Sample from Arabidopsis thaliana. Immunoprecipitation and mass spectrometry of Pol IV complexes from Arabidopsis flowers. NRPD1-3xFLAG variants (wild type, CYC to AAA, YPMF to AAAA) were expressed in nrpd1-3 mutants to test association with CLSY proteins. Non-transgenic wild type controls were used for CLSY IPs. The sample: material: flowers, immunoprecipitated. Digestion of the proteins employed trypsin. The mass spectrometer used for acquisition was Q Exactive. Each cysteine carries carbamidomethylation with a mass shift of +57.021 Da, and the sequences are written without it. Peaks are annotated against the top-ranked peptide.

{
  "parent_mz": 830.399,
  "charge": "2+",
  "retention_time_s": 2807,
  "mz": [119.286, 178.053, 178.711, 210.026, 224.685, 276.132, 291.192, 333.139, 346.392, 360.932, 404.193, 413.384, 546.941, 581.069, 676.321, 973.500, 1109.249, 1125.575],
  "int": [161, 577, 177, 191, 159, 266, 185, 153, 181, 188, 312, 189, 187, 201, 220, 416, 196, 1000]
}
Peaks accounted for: y10 = 1125.58, b2 = 276.13, b3 = 404.19
Proposed peptides:
* FQQMPAQPNEEKGR - low, 60%
* other - low, 40%